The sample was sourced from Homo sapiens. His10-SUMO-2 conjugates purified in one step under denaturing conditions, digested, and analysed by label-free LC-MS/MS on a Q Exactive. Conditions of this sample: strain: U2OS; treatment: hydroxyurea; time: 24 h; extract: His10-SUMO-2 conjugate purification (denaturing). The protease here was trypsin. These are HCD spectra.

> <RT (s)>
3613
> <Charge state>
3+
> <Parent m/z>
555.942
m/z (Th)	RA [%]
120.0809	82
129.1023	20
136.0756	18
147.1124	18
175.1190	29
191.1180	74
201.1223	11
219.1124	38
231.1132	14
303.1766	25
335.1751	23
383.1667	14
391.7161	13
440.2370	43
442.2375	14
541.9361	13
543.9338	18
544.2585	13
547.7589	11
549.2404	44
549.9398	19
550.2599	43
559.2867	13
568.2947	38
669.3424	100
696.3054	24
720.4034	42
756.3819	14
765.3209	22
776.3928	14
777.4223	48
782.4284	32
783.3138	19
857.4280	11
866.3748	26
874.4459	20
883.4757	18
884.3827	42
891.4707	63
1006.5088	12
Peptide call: (+43.01)-RFSDFSTLTQHQR
ID confidence: high
Modified residues: carbamylation on the N-terminus; Calculated monoisotopic mass: 1664.8019 Da; Protein: Zinc finger protein 697 (ZNF697, Q5TEC3); Protein's organism: Homo sapiens; Neutral mass: 1664.804 Da; Residues whose order the peaks leave open: R1-D4
Annotated peaks: y5 669.3424 | imm F 120.0809 | b4 549.2404 | prec-NH3+++ 550.2599 | y3 440.2370 | b7 884.3827 | y4 568.2947 | y6 782.4284 | y1 175.1190 | b7-H2O 866.3748 | y2 303.1766 | b5 696.3054 | y5++ 335.1751 | b6-H2O 765.3209 | prec-H2O+++ 549.9398 | y7 883.4757 | b6-H2O++ 383.1667 | y7++ 442.2375 | y9++ 559.2867 | y6++ 391.7161